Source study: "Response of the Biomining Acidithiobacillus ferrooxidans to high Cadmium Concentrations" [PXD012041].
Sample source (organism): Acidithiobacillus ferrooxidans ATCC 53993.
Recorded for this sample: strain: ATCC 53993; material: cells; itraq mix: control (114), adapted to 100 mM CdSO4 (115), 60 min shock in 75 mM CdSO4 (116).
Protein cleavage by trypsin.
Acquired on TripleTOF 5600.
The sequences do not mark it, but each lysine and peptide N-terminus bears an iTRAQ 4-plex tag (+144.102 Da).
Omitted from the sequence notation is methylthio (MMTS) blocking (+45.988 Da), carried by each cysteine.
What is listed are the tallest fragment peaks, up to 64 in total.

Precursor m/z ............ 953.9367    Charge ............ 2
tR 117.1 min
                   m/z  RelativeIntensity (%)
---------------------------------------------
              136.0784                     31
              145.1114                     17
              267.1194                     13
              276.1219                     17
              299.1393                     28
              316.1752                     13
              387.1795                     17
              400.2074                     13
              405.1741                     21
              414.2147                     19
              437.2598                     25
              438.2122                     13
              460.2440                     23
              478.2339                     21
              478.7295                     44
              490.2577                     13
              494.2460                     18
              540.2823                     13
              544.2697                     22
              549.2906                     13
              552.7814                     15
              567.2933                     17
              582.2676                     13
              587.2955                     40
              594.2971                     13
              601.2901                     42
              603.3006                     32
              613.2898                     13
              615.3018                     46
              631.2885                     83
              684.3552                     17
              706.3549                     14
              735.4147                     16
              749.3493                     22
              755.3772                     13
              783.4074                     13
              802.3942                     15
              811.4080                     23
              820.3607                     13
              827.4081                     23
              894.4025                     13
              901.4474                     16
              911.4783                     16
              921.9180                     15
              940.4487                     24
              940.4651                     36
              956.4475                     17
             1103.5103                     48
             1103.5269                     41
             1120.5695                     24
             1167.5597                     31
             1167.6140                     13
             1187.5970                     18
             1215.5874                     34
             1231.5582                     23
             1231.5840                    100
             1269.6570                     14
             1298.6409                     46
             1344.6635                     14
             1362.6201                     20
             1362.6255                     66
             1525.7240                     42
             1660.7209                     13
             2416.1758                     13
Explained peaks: 494.2460 (b3) | 631.2885 (b4) | 827.4081 (b6) | 956.4475 (b7) | 478.7295 (b7^2) | 1103.5269 (b8) | 1231.5840 (b9) | 1362.6255 (b10) | 1525.7240 (b11) | 749.3493 (y12-NH3^2) | 613.2898 (b4-H2O) | 603.3006 (a4) | 405.1741 (int(EFQ)) | 136.0784 (Imm-Y)
Assignment: M[Oxidation]TTHPVEFQMYYSL
How sure: near certain, 98%
Error: -9.1 ppm | Intensity explained: 35% | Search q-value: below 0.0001 | Organism: Acidithiobacillus ferrooxidans | Order taken from the database: M1-T3, P5-V6, Y12-L14